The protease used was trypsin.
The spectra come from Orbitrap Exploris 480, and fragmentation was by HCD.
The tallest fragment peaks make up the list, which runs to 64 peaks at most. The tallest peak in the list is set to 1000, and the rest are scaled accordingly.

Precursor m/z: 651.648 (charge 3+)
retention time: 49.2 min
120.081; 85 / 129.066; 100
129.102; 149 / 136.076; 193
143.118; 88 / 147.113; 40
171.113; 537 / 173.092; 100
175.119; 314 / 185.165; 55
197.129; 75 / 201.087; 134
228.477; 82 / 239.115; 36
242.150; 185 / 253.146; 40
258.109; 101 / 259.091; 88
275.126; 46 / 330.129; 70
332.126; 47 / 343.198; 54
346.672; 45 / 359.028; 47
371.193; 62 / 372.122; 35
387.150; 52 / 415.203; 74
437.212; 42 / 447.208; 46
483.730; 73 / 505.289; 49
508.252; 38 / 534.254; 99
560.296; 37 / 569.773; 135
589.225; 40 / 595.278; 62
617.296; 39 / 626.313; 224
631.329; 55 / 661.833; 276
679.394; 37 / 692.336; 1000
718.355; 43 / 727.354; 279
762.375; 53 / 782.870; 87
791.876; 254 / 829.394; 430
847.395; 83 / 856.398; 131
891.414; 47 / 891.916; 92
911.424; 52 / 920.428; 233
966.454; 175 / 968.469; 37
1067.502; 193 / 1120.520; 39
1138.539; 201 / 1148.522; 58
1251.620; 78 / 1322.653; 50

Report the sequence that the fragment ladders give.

The neutral mass calculated from the precursor m/z 651.648 and charge 3+ is 1951.922 Da.

y series read C-terminus first; origin at water plus a proton (19.018):
y1 175.119: +156.101 = R
y3 437.212: +262.093 = possibly D + F, or M + M (order not shown)
y4 508.252: +71.040 = A
y5 595.278: +87.026 = S
y6 692.336: +97.058 = P
y7 829.394: +137.058 = H
y8 966.454: +137.060 = H
y9 1067.502: +101.048 = T
y10 1138.539: +71.037 = A
y11 1251.620: +113.081 = L/I
y12 1322.653: +71.033 = A
Whole peptide (MH+) minus the last y ion: 630.28 = a gap of unknown composition

Here is the b series, read from the N-terminus and starting from a proton (1.007):
b2 171.113: +170.106 = possibly A + V, or G + L/I (order not shown)
b3 242.150: +71.037 = A
b4 371.193: +129.043 = E

From b 371.193, y 1322.653 and the neutral mass: 260.09 = possibly E + M (order not shown)

Sequence with mass gaps: [gap 170.106]AE[gap 260.09]ALATHHPSA[gap 262.093]R. Any L could be I.

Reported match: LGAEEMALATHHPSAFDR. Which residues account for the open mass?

LG accounts for the 170.106 gap (calc. 170.106).
EM accounts for the 260.09 gap (calc. 260.083).
FD accounts for the 262.093 gap (calc. 262.095).
Peptide mass: 1951.921 Da (calculated).

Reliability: confident
Ion assignments: immonium F = 120.081, internal GA = 129.066, a2 = 143.118, b2 = 171.113, internal AT = 173.092, y1 = 175.119, internal AE = 201.087, internal TH = 239.115, b3 = 242.150, internal GAE = 258.109, internal EE = 259.091, internal HH = 275.126, internal AEE = 330.129, internal EMA = 332.126, a4 = 343.198, y6^2+ = 346.672, b4 = 371.193, internal GAEE = 387.150, y7^2+ = 415.203, y3 = 437.212, internal ATHH = 447.208, y8^2+ = 483.730, y4 = 508.252, y9^2+ = 534.254, y10^2+ = 569.773, y5 = 595.278, y11^2+ = 626.313, y12^2+ = 661.833, y6 = 692.336, y13-H2O^2+ = 718.355, y13^2+ = 727.354, y14-H2O^2+ = 782.870, y14^2+ = 791.876, y7 = 829.394, y15-H2O^2+ = 847.395, y15^2+ = 856.398, y16^2+ = 891.916, y17-H2O^2+ = 911.424, y17^2+ = 920.428, y8 = 966.454, y9 = 1067.502, y10-H2O = 1120.520, y10 = 1138.539, y11 = 1251.620, y12 = 1322.653